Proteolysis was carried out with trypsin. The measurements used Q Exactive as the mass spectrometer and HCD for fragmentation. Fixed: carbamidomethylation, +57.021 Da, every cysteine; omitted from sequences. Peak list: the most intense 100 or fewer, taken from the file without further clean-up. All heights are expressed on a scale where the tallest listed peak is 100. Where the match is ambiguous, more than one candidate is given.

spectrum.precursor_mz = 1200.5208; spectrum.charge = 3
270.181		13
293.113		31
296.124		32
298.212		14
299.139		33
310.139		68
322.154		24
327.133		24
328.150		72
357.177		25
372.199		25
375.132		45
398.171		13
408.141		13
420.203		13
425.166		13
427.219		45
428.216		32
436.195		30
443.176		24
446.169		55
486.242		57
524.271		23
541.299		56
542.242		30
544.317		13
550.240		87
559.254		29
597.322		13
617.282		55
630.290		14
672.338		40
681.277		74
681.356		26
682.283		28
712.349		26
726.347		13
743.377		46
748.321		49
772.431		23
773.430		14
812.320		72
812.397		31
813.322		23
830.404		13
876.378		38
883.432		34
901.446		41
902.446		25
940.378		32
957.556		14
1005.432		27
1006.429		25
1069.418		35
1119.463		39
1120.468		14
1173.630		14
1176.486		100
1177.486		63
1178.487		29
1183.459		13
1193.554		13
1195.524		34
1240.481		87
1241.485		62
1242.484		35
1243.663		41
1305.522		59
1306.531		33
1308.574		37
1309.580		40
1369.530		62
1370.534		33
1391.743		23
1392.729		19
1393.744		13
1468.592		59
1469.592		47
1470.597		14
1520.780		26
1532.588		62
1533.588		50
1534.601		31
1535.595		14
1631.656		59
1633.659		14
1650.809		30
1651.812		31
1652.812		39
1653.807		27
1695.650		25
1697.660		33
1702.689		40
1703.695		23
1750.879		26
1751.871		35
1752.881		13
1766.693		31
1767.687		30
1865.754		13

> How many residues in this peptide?
A total of 31 residues.

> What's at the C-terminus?
Arginine (R).

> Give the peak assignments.
322.154 is y2 +M[Oxidation]R, 436.195 is y3 +N, 550.240 is y4 +N, 681.277 is y5 +M, 812.320 is y6 +M, 940.378 is y7 +Q, 1069.418 is y8 +E, 1183.459 is y9 +N, 1240.481 is y10 +G, 1369.530 is y11 +E, 1532.588 is y12 +Y, 1695.650 is y13 +Y, 1766.693 is y14 +A, 1865.754 is y15 +V, 298.212 is b3 +ALI, 541.299 is b5 +NE, 672.338 is b6 +M, 743.377 is b7 +A, 830.404 is b8 +S, 901.446 is b9 +A, 1193.554 is b11 +YE, 1308.574 is b12 +D, 372.199 is y3-CH4SO, 486.242 is y4-CH4SO, 617.282 is y5-CH4SO, 748.321 is y6-CH4SO, 876.378 is y7-CH4SO, 1119.463 is y9-CH4SO, 1176.486 is y10-CH4SO, 1305.522 is y11-CH4SO, 1468.592 is y12-CH4SO, 1631.656 is y13-CH4SO, 1702.689 is y14-CH4SO, 524.271 is b5-NH3, 726.347 is b7-NH3, 812.397 is b8-H2O, 883.432 is b9-H2O, 270.181 is int VVA, 310.139 is int PTE-H2O, 328.150 is int PTE, 357.177 is int INE, 375.132 is int NEM, 398.171 is int AYY, 408.141 is int YED, 427.219 is int PTEV, 443.176 is int EDPT, 446.169 is int NEMA, 597.322 is int PTEVVA, 682.283 is y5 M+1, 813.322 is y6 M+1, 902.446 is b9 M+1, 1120.468 is y9-CH4SO M+1, 1177.486 is y10-CH4SO M+1, 1178.487 is y10-CH4SO M+2, 1241.485 is y10 M+1, 1242.484 is y10 M+2, 1306.531 is y11-CH4SO M+1, 1309.580 is b12 M+1, 1370.534 is y11 M+1, 1469.592 is y12-CH4SO M+1, 1470.597 is y12-CH4SO M+2, 1533.588 is y12 M+1, 1534.601 is y12 M+2, 1535.595 is y12 M+3, 1703.695 is y14-CH4SO M+1, 1767.687 is y14 M+1

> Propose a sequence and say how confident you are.
ALINEMASAYEDPTEVVAYYEGNEQMMNNM[Oxidation]R (0.99)

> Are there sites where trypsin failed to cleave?
Zero missed sites.

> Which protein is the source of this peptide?
Trigger factor (tig, B6EHK2), residues 368 to 398.

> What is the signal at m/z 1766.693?
It is y14 at m/z 1766.693: the last 14 residues (AYYEGNEQMMNNMR), charge 1+.

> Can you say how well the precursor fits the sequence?
The calculated value is m/z 1200.5193, and the resulting error is +1.3 ppm.